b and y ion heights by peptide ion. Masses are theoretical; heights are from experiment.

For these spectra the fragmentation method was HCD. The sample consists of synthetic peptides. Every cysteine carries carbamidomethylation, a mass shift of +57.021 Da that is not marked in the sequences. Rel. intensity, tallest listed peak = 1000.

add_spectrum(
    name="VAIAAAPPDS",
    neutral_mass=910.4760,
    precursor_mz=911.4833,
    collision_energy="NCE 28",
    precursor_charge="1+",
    peaks={
    171.113: (3, "b(2)"),
    221.077: (3, "y(2)"),
    284.197: (7, "b(3)"),
    318.130: (51, "y(3)"),
    355.234: (12, "b(4)"),
    415.182: (1000, "y(4)"),
    426.271: (44, "b(5)"),
    486.219: (51, "y(5)"),
    497.308: (36, "b(6)"),
    557.257: (3, "y(6)"),
    594.361: (9, "b(7)"),
    628.294: (2, "y(7)"),
    691.414: (1, "b(8)"),
    806.441: (1, "b(9)")
}
)

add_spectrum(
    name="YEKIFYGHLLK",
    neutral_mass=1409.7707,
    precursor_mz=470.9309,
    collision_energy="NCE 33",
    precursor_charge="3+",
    peaks={
    147.113: (964, "y(1)"),
    255.674: (245, "y(4)^2+"),
    260.197: (382, "y(2)"),
    284.184: (148, "y(5)^2+"),
    293.113: (363, "b(2)"),
    365.716: (110, "y(6)^2+"),
    373.281: (273, "y(3)"),
    439.250: (227, "y(7)^2+"),
    495.792: (86, "y(8)^2+"),
    510.340: (202, "y(4)"),
    519.756: (464, "b(8)^2+"),
    534.292: (277, "b(4)"),
    559.840: (473, "y(9)^2+"),
    567.361: (935, "y(5)"),
    576.298: (90, "b(9)^2+"),
    624.361: (128, "y(10)^2+"),
    681.361: (158, "b(5)"),
    730.425: (784, "y(6)"),
    877.493: (1000, "y(7)"),
    901.445: (164, "b(7)"),
    990.577: (531, "y(8)")
}
)

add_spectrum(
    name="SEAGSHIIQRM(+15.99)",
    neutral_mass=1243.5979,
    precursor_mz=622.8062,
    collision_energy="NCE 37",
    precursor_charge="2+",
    peaks={
    166.053: (101, "y(1)"),
    217.082: (1000, "b(2)"),
    288.119: (153, "b(3)"),
    322.154: (115, "y(2)"),
    345.140: (61, "b(4)"),
    398.203: (25, "b(8)^2+"),
    407.224: (290, "y(6)^2+"),
    450.213: (294, "y(3)"),
    450.740: (84, "y(7)^2+"),
    479.250: (124, "y(8)^2+"),
    514.769: (250, "y(9)^2+"),
    540.283: (82, "b(10)^2+"),
    563.297: (719, "y(4)"),
    569.231: (412, "b(6)"),
    676.381: (556, "y(5)"),
    682.315: (276, "b(7)"),
    795.400: (150, "b(8)"),
    813.440: (192, "y(6)"),
    900.472: (73, "y(7)"),
    923.458: (79, "b(9)"),
    957.493: (147, "y(8)"),
    1028.531: (134, "y(9)")
}
)

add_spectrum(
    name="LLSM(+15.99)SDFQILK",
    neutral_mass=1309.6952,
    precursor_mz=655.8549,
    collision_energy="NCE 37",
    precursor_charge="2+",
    peaks={
    147.113: (557, "y(1)"),
    227.175: (686, "b(2)"),
    260.197: (627, "y(2)"),
    314.207: (127, "b(3)"),
    373.281: (414, "y(3)"),
    499.255: (28, "y(8)^2+"),
    501.340: (278, "y(4)"),
    648.408: (561, "y(5)"),
    663.302: (51, "b(6)"),
    763.435: (307, "y(6)"),
    850.467: (1000, "y(7)"),
    938.429: (88, "b(8)"),
    997.502: (147, "y(8)"),
    1084.534: (473, "y(9)"),
    1197.618: (58, "y(10)")
}
)

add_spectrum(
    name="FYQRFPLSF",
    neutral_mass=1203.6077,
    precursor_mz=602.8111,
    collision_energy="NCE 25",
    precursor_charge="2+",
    peaks={
    166.086: (370, "y(1)"),
    253.118: (894, "y(2)"),
    311.139: (170, "b(2)"),
    366.202: (10, "y(3)"),
    371.687: (96, "b(5)^2+"),
    420.214: (256, "b(6)^2+"),
    439.198: (32, "b(3)"),
    447.745: (19, "y(7)^2+"),
    463.255: (352, "y(4)"),
    476.756: (195, "b(7)^2+"),
    520.272: (348, "b(8)^2+"),
    529.277: (75, "y(8)^2+"),
    595.299: (175, "b(4)"),
    610.324: (91, "y(5)"),
    742.367: (458, "b(5)"),
    766.425: (183, "y(6)"),
    839.420: (15, "b(6)"),
    894.483: (653, "y(7)"),
    952.504: (1000, "b(7)"),
    1039.536: (302, "b(8)"),
    1057.547: (106, "y(8)")
}
)

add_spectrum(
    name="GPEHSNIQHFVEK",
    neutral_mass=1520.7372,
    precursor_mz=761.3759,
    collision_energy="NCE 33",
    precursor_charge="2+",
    peaks={
    147.113: (344, "y(1)"),
    155.081: (323, "b(2)"),
    276.155: (684, "y(2)"),
    284.124: (133, "b(3)"),
    375.224: (630, "y(3)"),
    421.183: (380, "b(4)"),
    432.204: (39, "b(8)^2+"),
    500.733: (1000, "b(9)^2+"),
    508.215: (251, "b(5)"),
    522.292: (554, "y(4)"),
    574.268: (938, "b(10)^2+"),
    619.817: (883, "y(10)^2+"),
    622.258: (164, "b(6)"),
    623.802: (460, "b(11)^2+"),
    659.351: (452, "y(5)"),
    684.339: (91, "y(11)^2+"),
    688.323: (566, "b(12)^2+"),
    732.865: (162, "y(12)^2+"),
    735.342: (308, "b(7)"),
    787.410: (234, "y(6)"),
    863.401: (523, "b(8)"),
    900.494: (148, "y(7)"),
    1000.460: (282, "b(9)"),
    1014.537: (286, "y(8)"),
    1101.569: (724, "y(9)"),
    1147.528: (293, "b(10)"),
    1238.628: (206, "y(10)"),
    1246.596: (224, "b(11)"),
    1367.670: (109, "y(11)"),
    1375.639: (46, "b(12)")
}
)